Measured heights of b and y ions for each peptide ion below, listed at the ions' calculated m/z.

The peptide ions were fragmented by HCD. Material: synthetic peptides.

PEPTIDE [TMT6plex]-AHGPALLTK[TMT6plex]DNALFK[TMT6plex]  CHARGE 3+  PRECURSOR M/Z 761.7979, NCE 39
(219.637,4%) <b2 2+> | (248.147,5%) <b3 2+> | (296.674,7%) <b4 2+> | (301.207,100%) <b1> | (332.192,16%) <b5 2+> | (376.276,55%) <y1> | (388.734,2%) <b6 2+> | (438.266,59%) <b2> | (495.288,37%) <b3> | (523.344,43%) <y2> |
(592.340,6%) <b4> | (636.428,20%) <y3> | (647.400,3%) <y7 2+> | (663.378,27%) <b5> | (674.429,4%) <b9 2+> | (697.924,5%) <y8 2+> | (707.465,12%) <y4> | (731.943,8%) <b10 2+> | (754.466,5%) <y9 2+> | (776.462,23%) <b6> |
(788.964,11%) <b11 2+> | (811.008,7%) <y10 2+> | (821.508,26%) <y5> | (824.483,6%) <b12 2+> | (881.025,3%) <b13 2+> | (889.546,9%) <b7> | (895.053,8%) <y12 2+> | (923.564,13%) <y13 2+> | (936.535,16%) <y6> | (990.593,4%) <b8> |
(1293.793,5%) <y7> | (1394.841,4%) <y8> | (1507.925,3%) <y9> | (1692.046,3%) <y11>

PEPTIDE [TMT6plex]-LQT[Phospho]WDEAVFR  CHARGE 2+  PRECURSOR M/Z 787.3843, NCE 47
(175.119,100%) <y1> | (322.187,25%) <y2> | (343.254,79%) <b1> | (421.256,10%) <y3> | (471.313,49%) <b2> | (492.293,52%) <y4> | (621.336,84%) <y5> | (736.362,10%) <y6> | (922.442,10%) <y7> | (953.433,3%) <b5>

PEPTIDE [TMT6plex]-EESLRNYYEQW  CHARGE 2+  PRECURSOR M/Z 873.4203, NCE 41
(205.097,22%) <y1> | (359.213,44%) <b1> | (422.740,28%) <b5 2+> | (479.761,16%) <b6 2+> | (488.255,49%) <b2> | (561.293,8%) <b7 2+> | (575.287,100%) <b3> | (642.825,12%) <b8 2+> | (688.371,56%) <b4> | (707.346,20%) <b9 2+> |
(771.375,5%) <b10 2+> | (844.473,9%) <b5> | (958.516,5%) <b6> | (1121.579,5%) <b7> | (1171.553,6%) <y8> | (1258.585,20%) <y9> | (1284.642,5%) <b8> | (1387.628,23%) <y10> | (1413.685,8%) <b9>

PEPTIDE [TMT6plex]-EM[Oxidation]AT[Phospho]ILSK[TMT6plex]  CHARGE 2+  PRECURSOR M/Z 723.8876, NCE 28
(359.213,38%) <b1> | (376.276,35%) <y1> | (463.308,49%) <y2> | (506.248,14%) <b2> | (576.392,60%) <y3> | (577.285,18%) <b3> | (689.476,100%) <y4> | (758.299,4%) <b4> | (870.490,3%) <y5> | (871.383,2%) <b5> |
(941.527,4%) <y6> | (984.467,10%) <b6> | (1088.562,3%) <y7>

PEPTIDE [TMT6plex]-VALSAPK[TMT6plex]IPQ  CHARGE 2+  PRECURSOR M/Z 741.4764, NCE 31
(147.076,2%) <y1> | (244.129,10%) <y2> | (329.239,21%) <b1> | (357.213,1%) <y3> | (400.276,15%) <b2> | (513.360,15%) <b3> | (563.373,28%) <b7 2+> | (600.392,11%) <b4> | (619.915,100%) <b8 2+> | (671.429,15%) <b5> |
(811.524,17%) <y5> | (882.561,5%) <y6> | (969.593,7%) <y7> | (1082.677,5%) <y8> | (1125.740,1%) <b7> | (1153.714,6%) <y9> | (1238.824,3%) <b8>

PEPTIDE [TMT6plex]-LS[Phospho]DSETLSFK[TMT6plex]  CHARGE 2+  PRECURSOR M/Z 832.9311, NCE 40
(343.254,72%) <b1> | (376.276,100%) <y1> | (523.344,35%) <y2> | (610.376,54%) <y3> | (723.460,15%) <y4> | (824.508,17%) <y5> | (953.551,7%) <y6> | (1040.583,29%) <y7> | (1155.609,8%) <y8>